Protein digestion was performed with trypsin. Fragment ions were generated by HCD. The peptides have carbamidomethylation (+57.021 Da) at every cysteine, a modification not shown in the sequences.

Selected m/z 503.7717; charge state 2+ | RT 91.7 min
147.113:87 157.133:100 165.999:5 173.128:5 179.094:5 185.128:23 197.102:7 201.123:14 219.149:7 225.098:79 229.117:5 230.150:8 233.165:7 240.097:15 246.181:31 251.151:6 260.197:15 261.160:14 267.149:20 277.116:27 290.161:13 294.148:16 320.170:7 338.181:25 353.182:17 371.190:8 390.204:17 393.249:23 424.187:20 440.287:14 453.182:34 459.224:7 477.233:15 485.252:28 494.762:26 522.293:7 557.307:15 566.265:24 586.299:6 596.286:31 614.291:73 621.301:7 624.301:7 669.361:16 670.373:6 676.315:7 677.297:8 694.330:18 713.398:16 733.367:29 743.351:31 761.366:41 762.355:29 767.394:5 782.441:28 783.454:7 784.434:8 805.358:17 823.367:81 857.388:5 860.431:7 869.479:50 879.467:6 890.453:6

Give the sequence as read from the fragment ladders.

The uncharged mass of the precursor at m/z 503.7717 (2+) is 1005.529 Da.

y series, read from the C-terminus, starting from water plus a proton (19.018):
y1 147.113: +128.095 = K
y2 246.181: +99.068 = V
y3 393.249: +147.068 = F
y4 522.293: +129.044 = E
y5 669.361: +147.068 = F
y6 782.441: +113.080 = L/I
y7 869.479: +87.038 = S
Step from the last y ion to MH+: 137.06 = H

b ions: N-terminus first, starting mass one proton (1.007):
b2 225.098: +224.091 = a gap consistent with H + S
b3 338.181: +113.083 = L/I
b4 485.252: +147.071 = F
b5 614.291: +129.039 = E
b6 761.366: +147.075 = F
b7 860.431: +99.065 = V
Delta mass, final b ion to full peptide (MH+ minus water): 128.09 = K

So the match is HSIFEFVK, and its mass works out to 1005.528 Da. Caveat: nothing in these steps tells L from I.

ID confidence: high
Matched peaks: 147.113 is y1, 173.128 is int(SI-CO), 197.102 is a2, 201.123 is int(SI), 225.098 is b2, 233.165 is int(IF-CO), 246.181 is y2, 261.160 is int(IF), 277.116 is int(FE), 320.170 is b3-H2O, 338.181 is b3, 390.204 is int(IFE), 393.249 is y3, 424.187 is int(FEF), 477.233 is int(SIFE), 485.252 is b4, 494.762 is p-H2O^2, 522.293 is y4, 586.299 is a5, 596.286 is b5-H2O, 614.291 is b5, 669.361 is y5, 733.367 is a6, 743.351 is b6-H2O, 761.366 is b6, 782.441 is y6, 860.431 is b7, 869.479 is y7